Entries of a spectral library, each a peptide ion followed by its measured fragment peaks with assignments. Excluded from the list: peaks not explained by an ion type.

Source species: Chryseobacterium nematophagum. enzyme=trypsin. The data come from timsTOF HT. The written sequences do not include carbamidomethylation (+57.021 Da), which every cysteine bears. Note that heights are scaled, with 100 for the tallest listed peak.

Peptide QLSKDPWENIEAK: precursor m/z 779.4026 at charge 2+
- mz 329.182 intensity 2 b3
- mz 347.192 intensity 2 y3
- mz 554.296 intensity 2 b5-H2O
- mz 555.279 intensity 8 b5-NH3
- mz 572.304 intensity 4 b5
- mz 574.322 intensity 2 y5
- mz 703.360 intensity 2 y6
- mz 769.352 intensity 1 int. PWENIE
- mz 889.441 intensity 1 y7
- mz 966.457 intensity 1 b8-H2O
- mz 984.483 intensity 1 b8
- mz 986.496 intensity 18 y8
- mz 1098.514 intensity 1 b9
- mz 1101.524 intensity 6 y9
- mz 1194.583 intensity 2 b10-NH3
- mz 1211.611 intensity 1 b10
- mz 1229.617 intensity 3 y10
- mz 1316.652 intensity 9 y11
- mz 1322.634 intensity 2 b11-H2O
- mz 1323.634 intensity 2 b11-NH3
- mz 1340.650 intensity 2 b11
- mz 1429.739 intensity 2 y12
- mz 1557.796 intensity 100 precursor
Match confidence: 0.99

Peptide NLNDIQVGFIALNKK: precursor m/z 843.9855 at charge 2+
- mz 342.178 intensity 6 b3
- mz 343.163 intensity 14 int. LND
- mz 372.225 intensity 8 y3-NH3
- mz 389.252 intensity 19 y3
- mz 440.180 intensity 12 b4-NH3
- mz 457.205 intensity 81 b4
- mz 502.339 intensity 11 y4
- mz 542.295 intensity 28 a5
- mz 552.283 intensity 11 b5-H2O
- mz 553.265 intensity 15 b5-NH3
- mz 570.289 intensity 48 b5
- mz 573.374 intensity 51 y5
- mz 615.885 intensity 11 y11++
- mz 680.344 intensity 11 b6-H2O
- mz 681.327 intensity 18 b6-NH3
- mz 686.460 intensity 17 y6
- mz 698.352 intensity 17 b6
- mz 769.420 intensity 10 a7
- mz 780.390 intensity 7 b7-NH3
- mz 786.957 intensity 9 y14++
- mz 797.416 intensity 26 b7
- mz 833.518 intensity 13 y7
- mz 837.413 intensity 7 b8-NH3
- mz 873.514 intensity 12 y8-NH3
- mz 890.547 intensity 99 y8
- mz 989.615 intensity 36 y9
- mz 1117.673 intensity 85 y10
- mz 1230.748 intensity 28 y11
- mz 1459.830 intensity 100 y13
Match confidence: 0.99

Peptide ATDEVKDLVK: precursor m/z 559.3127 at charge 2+
- mz 245.079 intensity 4 int. DE
- mz 346.124 intensity 6 int. TDE
- mz 359.263 intensity 7 y3
- mz 389.167 intensity 6 a4
- mz 399.149 intensity 5 b4-H2O
- mz 417.164 intensity 5 b4
- mz 456.281 intensity 14 y4-H2O
- mz 464.757 intensity 5 y8-NH3++
- mz 474.287 intensity 12 y4
- mz 516.232 intensity 9 b5
- mz 523.791 intensity 18 y9++
- mz 550.302 intensity 6 precursor-H2O++
- mz 602.387 intensity 35 y5
- mz 701.459 intensity 27 y6
- mz 741.340 intensity 9 b7-H2O
- mz 759.353 intensity 39 b7
- mz 812.490 intensity 5 y7-H2O
- mz 830.494 intensity 38 y7
- mz 872.443 intensity 8 b8
- mz 945.526 intensity 100 y8
- mz 971.495 intensity 13 b9
- mz 1117.610 intensity 73 precursor
Match confidence: 0.99